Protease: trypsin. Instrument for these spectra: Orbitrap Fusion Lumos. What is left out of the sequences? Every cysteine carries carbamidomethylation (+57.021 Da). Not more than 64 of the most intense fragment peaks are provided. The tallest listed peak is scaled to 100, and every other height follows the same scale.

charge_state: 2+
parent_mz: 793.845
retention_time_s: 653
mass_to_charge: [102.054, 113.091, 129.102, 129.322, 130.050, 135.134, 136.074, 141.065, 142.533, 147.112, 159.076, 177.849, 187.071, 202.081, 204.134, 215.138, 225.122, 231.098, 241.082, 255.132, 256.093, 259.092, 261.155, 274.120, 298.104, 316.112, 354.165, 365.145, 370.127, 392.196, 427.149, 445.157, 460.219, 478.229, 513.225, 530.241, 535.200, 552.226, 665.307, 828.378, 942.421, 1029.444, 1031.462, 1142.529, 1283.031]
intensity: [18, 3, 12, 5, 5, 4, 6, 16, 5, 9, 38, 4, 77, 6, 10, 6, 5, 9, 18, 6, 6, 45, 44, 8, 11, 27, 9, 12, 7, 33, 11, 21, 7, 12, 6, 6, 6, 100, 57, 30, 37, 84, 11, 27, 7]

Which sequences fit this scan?
GEEELSNYICMGGK, probability 99%

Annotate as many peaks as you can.
102.054: Imm-E, 129.102: y1-H2O, 136.074: Imm-Y, 147.112: y1, 159.076: a2, 187.071: b2, 202.081: internal SN, 204.134: y2, 231.098: internal EE-CO, 241.082: internal EE-H2O, 259.092: internal EE, 261.155: y3, 274.120: internal IC, 298.104: b3-H2O, 316.112: b3, 365.145: internal SNY, 392.196: y4, 427.149: b4-H2O, 445.157: b4, 478.229: internal LSNY, 535.200: y5-NH3, 552.226: y5, 665.307: y6, 828.378: y7, 942.421: y8, 1029.444: y9, 1142.529: y10

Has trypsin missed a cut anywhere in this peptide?
The peptide contains none.

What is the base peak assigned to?
Ion: y5. m/z: 552.226. Corresponds to the last 5 residues (CMGGK), charge 1+.

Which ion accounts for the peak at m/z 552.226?
That peak, m/z 552.226, is y5: the last 5 residues (CMGGK), charge 1+.